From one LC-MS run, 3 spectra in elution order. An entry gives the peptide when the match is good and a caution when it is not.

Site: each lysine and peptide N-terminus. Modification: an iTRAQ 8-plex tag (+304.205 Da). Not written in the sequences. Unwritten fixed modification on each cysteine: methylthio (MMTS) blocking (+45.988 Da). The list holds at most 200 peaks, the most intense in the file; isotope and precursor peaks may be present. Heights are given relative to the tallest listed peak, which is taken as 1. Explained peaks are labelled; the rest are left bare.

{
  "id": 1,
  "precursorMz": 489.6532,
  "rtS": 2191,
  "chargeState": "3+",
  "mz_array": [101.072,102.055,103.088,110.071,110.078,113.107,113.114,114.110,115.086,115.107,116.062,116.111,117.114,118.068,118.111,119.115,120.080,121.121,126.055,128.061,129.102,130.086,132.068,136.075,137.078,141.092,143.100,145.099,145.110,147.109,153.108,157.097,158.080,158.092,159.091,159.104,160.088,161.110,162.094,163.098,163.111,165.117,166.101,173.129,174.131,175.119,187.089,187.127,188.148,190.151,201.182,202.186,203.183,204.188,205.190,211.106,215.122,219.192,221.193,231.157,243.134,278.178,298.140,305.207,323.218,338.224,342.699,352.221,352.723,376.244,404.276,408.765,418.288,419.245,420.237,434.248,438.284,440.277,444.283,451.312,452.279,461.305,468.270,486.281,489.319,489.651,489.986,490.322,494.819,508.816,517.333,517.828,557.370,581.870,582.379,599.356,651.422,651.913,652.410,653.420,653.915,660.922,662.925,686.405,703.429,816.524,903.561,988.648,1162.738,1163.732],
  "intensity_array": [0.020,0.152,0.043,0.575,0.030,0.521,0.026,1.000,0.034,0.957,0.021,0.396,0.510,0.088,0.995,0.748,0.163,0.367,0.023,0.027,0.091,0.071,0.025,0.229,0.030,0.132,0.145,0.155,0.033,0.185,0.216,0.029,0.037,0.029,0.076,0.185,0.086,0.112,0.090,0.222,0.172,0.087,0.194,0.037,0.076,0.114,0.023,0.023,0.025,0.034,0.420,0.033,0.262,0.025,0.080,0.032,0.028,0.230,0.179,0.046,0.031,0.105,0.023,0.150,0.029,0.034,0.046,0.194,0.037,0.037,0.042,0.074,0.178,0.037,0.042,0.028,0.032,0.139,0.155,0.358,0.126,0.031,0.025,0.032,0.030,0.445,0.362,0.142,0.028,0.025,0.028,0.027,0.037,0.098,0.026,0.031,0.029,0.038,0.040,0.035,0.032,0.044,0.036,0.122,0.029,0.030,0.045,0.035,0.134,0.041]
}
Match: no confident match

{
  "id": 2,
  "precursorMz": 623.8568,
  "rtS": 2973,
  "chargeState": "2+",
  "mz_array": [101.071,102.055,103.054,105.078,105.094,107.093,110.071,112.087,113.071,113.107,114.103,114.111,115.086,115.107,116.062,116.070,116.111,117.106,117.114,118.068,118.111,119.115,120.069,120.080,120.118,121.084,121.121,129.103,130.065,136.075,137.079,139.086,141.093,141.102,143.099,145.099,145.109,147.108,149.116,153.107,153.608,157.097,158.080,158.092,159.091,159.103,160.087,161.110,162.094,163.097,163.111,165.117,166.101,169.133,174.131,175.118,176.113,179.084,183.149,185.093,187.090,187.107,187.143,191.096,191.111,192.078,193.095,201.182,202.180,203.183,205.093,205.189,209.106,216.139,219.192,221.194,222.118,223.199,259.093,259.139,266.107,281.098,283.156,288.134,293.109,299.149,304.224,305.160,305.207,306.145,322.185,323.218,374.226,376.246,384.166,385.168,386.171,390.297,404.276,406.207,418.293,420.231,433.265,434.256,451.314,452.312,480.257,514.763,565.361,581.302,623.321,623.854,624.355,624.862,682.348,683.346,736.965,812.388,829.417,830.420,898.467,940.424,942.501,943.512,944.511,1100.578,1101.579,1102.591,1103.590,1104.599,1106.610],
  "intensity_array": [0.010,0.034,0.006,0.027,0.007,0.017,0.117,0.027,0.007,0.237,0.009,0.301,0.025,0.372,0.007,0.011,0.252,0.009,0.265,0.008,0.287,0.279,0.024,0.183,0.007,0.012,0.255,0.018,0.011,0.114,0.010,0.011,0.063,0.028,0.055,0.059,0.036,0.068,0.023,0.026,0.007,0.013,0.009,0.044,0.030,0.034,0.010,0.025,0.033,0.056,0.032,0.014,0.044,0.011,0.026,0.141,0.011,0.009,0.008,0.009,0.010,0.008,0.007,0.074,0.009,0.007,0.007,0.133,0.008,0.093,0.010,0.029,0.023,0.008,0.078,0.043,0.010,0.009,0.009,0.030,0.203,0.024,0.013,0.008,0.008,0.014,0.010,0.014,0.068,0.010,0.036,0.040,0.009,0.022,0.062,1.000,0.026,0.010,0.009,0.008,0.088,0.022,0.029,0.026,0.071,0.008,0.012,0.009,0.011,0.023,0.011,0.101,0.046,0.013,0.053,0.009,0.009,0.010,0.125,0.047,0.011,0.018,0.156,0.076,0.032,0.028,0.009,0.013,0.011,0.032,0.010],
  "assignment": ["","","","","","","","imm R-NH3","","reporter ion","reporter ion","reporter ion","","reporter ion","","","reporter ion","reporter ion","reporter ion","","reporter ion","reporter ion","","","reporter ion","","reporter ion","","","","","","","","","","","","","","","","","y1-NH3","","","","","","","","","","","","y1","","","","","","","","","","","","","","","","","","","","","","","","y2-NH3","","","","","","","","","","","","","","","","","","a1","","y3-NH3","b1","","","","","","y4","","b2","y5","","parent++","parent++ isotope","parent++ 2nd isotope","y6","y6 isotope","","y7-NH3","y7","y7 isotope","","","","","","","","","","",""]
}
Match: IFTTGFTR
Confidence: 0.80

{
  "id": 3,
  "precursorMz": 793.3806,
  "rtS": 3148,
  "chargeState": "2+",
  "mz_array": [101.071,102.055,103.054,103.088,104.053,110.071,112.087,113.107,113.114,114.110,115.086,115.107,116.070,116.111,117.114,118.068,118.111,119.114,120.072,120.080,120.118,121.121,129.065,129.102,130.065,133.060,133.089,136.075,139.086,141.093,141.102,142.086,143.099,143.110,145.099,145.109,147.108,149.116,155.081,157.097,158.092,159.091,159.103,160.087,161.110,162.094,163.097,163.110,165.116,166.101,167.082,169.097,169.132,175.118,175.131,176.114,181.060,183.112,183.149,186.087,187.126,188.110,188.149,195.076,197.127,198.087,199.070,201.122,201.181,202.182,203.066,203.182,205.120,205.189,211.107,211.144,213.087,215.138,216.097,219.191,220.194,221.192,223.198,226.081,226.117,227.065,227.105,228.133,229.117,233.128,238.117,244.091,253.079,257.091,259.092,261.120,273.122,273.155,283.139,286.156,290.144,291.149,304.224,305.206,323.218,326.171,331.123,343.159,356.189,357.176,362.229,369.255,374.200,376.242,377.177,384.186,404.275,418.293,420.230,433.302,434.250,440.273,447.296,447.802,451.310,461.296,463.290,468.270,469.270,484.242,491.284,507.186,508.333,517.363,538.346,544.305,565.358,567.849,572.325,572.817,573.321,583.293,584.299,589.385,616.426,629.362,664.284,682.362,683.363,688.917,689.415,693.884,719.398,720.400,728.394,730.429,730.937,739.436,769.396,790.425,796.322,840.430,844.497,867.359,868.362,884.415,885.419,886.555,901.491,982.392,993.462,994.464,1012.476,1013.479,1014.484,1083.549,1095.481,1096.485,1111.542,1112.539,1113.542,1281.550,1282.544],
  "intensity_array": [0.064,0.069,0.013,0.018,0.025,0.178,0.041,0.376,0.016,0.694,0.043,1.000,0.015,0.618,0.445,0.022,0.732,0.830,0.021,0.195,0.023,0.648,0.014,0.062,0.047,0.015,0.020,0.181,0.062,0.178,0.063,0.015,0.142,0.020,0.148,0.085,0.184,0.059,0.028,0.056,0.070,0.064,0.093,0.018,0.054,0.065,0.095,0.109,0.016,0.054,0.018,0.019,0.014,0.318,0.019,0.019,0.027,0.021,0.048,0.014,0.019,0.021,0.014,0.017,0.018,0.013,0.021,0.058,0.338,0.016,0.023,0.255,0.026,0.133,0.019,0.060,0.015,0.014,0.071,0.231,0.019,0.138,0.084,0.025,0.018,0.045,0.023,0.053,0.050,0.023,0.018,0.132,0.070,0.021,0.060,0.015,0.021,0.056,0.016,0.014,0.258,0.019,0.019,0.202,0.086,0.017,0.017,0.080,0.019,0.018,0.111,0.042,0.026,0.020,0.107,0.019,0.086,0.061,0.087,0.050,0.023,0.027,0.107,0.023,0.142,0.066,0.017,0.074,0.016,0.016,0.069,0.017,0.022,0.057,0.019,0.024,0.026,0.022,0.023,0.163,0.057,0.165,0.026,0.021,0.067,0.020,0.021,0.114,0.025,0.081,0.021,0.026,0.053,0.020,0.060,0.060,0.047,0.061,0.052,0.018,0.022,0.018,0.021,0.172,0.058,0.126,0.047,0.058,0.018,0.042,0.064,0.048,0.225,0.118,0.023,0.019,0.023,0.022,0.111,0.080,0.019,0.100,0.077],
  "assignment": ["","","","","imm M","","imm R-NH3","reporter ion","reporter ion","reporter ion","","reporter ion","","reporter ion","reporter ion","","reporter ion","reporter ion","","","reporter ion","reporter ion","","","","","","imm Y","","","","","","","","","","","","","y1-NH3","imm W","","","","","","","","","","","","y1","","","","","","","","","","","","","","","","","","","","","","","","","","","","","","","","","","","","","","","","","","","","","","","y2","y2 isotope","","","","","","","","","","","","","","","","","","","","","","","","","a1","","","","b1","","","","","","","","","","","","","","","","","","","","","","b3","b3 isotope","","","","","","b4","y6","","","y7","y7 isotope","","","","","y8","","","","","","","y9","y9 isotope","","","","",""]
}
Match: WLDAPYMDDR
Confidence: 0.85
Modified residues: only the fixed ones; Chemical formula: C64[13C]7H104N17[15N]O21S; Calculated mass: 1584.7549 Da; Matched intensity: 44%; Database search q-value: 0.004

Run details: Species: Trichinella pseudospiralis. Recorded for this sample: material: excretory-secretory products of muscle larvae; time: muscle larva stage; isolates mixed: USA, Australia, Russia (2 channels each). The enzyme used for digestion was trypsin. Data acquired on Q Exactive.